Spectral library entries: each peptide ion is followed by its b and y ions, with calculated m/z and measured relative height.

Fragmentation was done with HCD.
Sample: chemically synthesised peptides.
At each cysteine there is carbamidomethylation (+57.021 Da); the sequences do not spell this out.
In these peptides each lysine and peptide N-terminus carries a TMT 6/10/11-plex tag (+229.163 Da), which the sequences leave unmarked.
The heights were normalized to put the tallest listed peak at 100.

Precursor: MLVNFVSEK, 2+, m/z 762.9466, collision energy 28
	361.211:100 b1
	376.276:100 y1
	474.295:100 b2
	573.363:100 b3
	592.350:100 y3

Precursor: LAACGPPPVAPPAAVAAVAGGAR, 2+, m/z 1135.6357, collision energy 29
	175.119:5 y1
	303.178:1 y3
	343.254:18 b1
	360.199:4 y4
	414.291:22 b2
	431.236:8 y5
	485.328:26 b3
	530.305:2 y6
	601.342:4 y7
	645.359:31 b4
	672.379:5 y8
	687.896:2 y16++
	702.381:65 b5
	736.423:7 y17++
	771.447:4 y9
	784.949:15 y18++
	799.433:20 b6
	813.460:1 y19++
	842.484:3 y10
	896.486:3 b7
	928.994:2 y21++
	964.512:2 y22++
	1010.574:11 y12
	1092.607:28 b9
	1107.627:100 y13
	1163.644:69 b10
	1178.664:27 y14
	1260.697:3 b11
	1277.732:3 y15
	1374.785:16 y16
	1428.787:1 b13
	1471.838:37 y17
	1499.824:2 b14
	1568.891:43 y18
	1598.893:3 b15
	1625.912:29 y19
	1669.930:2 b16
	1740.967:2 b17
	1785.943:14 y20
	1840.035:2 b18
	1856.980:9 y21
	1928.017:9 y22

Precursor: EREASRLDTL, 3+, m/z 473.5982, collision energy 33
	132.102:100 y1
	233.150:50 y2
	258.161:100 b2++
	322.682:50 b3++
	359.213:33 b1
	530.791:33 y9++
	775.431:17 y7
	904.473:17 y8

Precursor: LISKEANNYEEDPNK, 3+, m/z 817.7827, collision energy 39
	294.189:2 y3++
	343.254:27 b1
	376.276:26 y1
	450.818:4 b4++
	456.338:12 b2
	490.319:9 y2
	515.339:13 b5++
	543.370:5 b3
	550.858:6 b6++
	587.371:100 y3
	607.879:11 b7++
	664.901:18 b8++
	702.398:6 y4
	746.432:5 b9++
	810.953:6 b10++
	831.441:5 y5
	875.475:2 b11++
	900.628:1 b4
	932.988:9 b12++
	960.484:3 y6
	1029.671:2 b5
	1123.547:2 y7

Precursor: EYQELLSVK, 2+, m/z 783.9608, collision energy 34
	359.213:89 b1
	376.276:100 y1
	475.344:36 y2
	522.276:39 b2
	562.376:84 y3
	650.335:35 b3
	675.460:47 y4
	779.377:75 b4
	788.544:35 y5
	892.461:50 b5
	917.587:18 y6
	1005.545:33 b6
	1045.646:12 y7
	1092.578:16 b7
	1191.646:5 b8
	1208.709:15 y8

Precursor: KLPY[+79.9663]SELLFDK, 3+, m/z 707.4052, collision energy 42
	294.218:56 b1++
	350.760:49 b2++
	376.276:100 y1
	399.286:6 b3++
	491.303:41 y2
	520.801:12 b4++
	564.317:12 b5++
	587.428:46 b1
	628.838:66 b6++
	638.371:60 y3
	685.380:22 b7++
	700.512:28 b2
	741.922:5 b8++
	751.455:32 y4
	864.539:11 y5
	872.970:1 b10++
	993.582:3 y6
	1080.614:4 y7
	1256.669:4 b6
	1420.696:6 y9

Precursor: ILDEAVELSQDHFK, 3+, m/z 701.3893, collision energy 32
	330.705:81 y3++
	343.254:20 b1
	376.276:70 y1
	388.219:26 y4++
	452.248:16 y5++
	456.338:11 b2
	495.764:54 y6++
	523.344:100 y2
	552.306:48 y7++
	571.365:34 b3
	616.827:19 y8++
	660.403:66 y3
	666.361:9 y9++
	700.408:28 b4
	766.401:21 y11++
	771.445:82 b5
	775.430:48 y4
	790.412:36 b12++
	823.915:8 y12++
	863.946:14 b13++
	870.513:55 b6
	880.457:19 y13++
	903.489:21 y5
	990.521:39 y6
	999.556:85 b7
	1103.605:12 y7
	1112.640:22 b8
	1199.672:11 b9
	1232.647:9 y8
	1327.731:3 b10
	1442.758:23 b11

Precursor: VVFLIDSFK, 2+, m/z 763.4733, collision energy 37
	329.239:100 b1
	376.276:40 y1
	428.307:76 b2
	523.344:21 y2
	575.375:69 b3
	610.376:96 y3
	688.460:57 b4
	725.403:46 y4
	801.544:23 b5
	838.487:41 y5
	916.570:42 b6
	951.571:29 y6
	1003.603:10 b7
	1098.640:42 y7
	1150.671:3 b8
	1197.708:37 y8

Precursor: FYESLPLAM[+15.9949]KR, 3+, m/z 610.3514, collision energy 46
	175.119:28 y1
	266.692:15 y2++
	377.239:48 b1
	532.377:5 y2
	540.302:42 b2
	669.345:71 b3
	756.377:100 b4
	869.461:41 b5
	966.513:4 b6
	1079.597:3 b7
	1150.635:2 b8
	1452.808:7 y10

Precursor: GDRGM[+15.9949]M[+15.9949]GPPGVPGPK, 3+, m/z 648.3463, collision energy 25
	237.168:4 y2++
	314.205:51 y4++
	376.276:4 y1
	402.219:4 b2
	455.210:3 b6++
	473.328:10 y2
	483.720:6 b7++
	489.303:4 y8++
	530.350:9 y3
	532.247:8 b8++
	609.284:8 b10++
	615.341:2 b4
	658.818:100 b11++
	707.344:2 b12++
	735.855:3 b13++
	771.410:5 y13++
	783.493:2 y6
	880.545:5 y7
	977.598:4 y8
	1316.629:9 b11

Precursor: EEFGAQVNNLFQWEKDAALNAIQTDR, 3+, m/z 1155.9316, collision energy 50
	175.119:49 y1
	290.146:6 y2
	359.213:66 b1
	391.194:5 y3
	488.255:81 b2
	519.252:6 y4
	632.336:4 y5
	635.324:37 b3
	692.345:100 b4
	703.373:6 y6
	763.382:61 b5
	817.416:4 y7
	891.441:55 b6
	930.500:6 y8
	990.509:9 b7
	1001.537:3 y9
	1072.575:15 y10
	1104.552:7 b8
	1187.601:2 y11
	1218.595:5 b9

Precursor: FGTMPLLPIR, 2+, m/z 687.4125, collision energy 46
	175.119:71 y1
	288.203:2 y2
	377.239:19 b1
	385.256:32 y3
	434.260:20 b2
	498.340:9 y4
	535.308:73 b3
	611.424:2 y5
	666.348:100 b4
	708.477:17 y6
	763.401:12 b5
	839.517:5 y7
	876.485:23 b6
	940.565:2 y8
	989.569:4 b7
	997.586:9 y9

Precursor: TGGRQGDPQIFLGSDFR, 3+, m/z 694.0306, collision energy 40
	175.119:22 y1
	322.187:55 y2
	331.218:3 b1
	388.239:2 b2
	393.725:2 b6++
	437.214:1 y3
	445.261:3 b3
	451.238:100 b7++
	499.764:1 b8++
	563.794:14 b9++
	581.268:7 y5
	601.362:3 b4
	620.336:6 b10++
	693.870:7 b11++
	750.412:2 b12++
	778.923:2 b13++
	786.442:2 b6
	841.420:11 y7
	879.952:3 b15++
	901.469:11 b7
	954.504:6 y8
	1082.563:2 y9
	1126.580:2 b9
	1179.616:43 y10